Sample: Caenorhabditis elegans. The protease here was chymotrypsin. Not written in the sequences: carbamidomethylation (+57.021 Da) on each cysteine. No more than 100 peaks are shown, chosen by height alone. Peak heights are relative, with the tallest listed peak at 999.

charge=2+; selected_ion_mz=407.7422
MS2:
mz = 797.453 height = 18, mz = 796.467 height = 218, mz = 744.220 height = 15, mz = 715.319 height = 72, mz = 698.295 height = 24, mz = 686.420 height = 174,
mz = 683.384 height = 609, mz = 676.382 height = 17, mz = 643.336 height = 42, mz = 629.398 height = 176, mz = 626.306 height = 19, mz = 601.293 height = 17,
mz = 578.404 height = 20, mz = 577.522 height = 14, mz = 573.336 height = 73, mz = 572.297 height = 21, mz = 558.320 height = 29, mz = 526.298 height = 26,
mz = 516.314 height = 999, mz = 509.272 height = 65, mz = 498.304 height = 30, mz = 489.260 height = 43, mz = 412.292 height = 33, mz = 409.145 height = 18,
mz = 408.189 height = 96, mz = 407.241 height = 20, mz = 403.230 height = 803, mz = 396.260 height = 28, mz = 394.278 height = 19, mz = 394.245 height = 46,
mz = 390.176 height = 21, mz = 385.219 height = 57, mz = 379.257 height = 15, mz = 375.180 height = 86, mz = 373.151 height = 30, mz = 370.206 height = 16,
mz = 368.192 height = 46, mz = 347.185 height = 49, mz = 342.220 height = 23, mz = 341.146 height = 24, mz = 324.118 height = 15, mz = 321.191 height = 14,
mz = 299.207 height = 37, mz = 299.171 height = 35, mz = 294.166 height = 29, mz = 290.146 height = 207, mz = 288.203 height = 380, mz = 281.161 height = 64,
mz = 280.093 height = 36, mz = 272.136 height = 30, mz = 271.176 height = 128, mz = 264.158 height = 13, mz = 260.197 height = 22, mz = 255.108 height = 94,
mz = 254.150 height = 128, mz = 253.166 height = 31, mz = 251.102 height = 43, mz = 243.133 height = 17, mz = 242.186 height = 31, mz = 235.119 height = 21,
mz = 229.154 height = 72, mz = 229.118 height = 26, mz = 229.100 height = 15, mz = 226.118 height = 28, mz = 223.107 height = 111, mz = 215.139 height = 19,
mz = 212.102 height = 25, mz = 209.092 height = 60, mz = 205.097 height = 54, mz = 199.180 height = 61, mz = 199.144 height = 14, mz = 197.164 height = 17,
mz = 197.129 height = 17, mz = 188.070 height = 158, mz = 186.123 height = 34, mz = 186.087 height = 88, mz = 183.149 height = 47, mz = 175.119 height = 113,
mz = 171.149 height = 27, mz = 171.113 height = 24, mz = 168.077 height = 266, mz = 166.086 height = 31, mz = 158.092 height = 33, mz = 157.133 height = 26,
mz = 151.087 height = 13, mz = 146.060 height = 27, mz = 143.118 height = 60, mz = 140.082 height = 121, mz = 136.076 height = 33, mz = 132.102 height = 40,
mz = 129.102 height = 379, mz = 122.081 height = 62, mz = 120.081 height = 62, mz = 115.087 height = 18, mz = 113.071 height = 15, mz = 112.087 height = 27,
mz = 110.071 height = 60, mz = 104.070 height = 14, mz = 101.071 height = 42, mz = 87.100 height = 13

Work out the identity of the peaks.
516.31 -> y4, 403.23 -> y3, 683.38 -> b6, 288.20 -> y2, 168.08 -> b2-H2O, 629.40 -> y5, 686.42 -> y6, 271.18 -> a3, 186.09 -> b2, 509.27 -> b5-H2O, 281.16 -> b3-H2O, 143.12 -> internal GI-CO, 385.22 -> y3-H2O, 394.25 -> b4-H2O, 101.07 -> a1, 132.10 -> y1, 299.17 -> b3, 158.09 -> a2, 498.30 -> y4-H2O, 272.14 -> internal DR, 112.09 -> imm. R-NH3, 229.12 -> internal LD, 171.11 -> internal GI

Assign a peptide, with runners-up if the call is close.
QGILDRL
Match probability: 99%

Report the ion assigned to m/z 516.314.
Peak at m/z 516.314, assigned y4: the last 4 residues (LDRL), charge 1+.

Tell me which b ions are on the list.
b2, b3 and b6.